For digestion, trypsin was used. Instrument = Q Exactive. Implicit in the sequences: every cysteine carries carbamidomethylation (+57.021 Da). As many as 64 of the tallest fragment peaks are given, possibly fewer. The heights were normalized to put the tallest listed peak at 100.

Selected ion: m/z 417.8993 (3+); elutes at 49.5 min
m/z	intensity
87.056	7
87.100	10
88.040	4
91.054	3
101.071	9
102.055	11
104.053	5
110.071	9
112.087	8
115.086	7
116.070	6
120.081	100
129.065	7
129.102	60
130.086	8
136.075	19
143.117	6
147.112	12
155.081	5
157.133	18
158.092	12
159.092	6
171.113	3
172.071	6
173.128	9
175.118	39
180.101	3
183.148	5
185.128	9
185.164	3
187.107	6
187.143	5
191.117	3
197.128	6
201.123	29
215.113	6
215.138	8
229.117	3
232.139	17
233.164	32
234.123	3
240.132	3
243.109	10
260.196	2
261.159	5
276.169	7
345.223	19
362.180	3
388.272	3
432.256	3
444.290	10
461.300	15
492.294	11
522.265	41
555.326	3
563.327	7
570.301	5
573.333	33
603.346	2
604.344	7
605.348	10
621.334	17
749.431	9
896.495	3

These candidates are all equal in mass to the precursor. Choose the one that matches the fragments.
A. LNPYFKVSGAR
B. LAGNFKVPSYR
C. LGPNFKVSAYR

The peptide is LAGNFKVPSYR (B). The number of matched b and y ions is 1 for A, 6 for B and 2 for C.

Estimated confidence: secure
Fragment annotation: 120.08 [imm. F], 522.27 [y4], 175.12 [y1], 136.08 [imm. Y], 157.13 [a2], 621.33 [y5], 158.09 [y1-NH3], 243.11 [AGN internal], 749.43 [y6], 185.13 [b2], 112.09 [imm. R-NH3], 87.06 [imm. N], 896.50 [y7]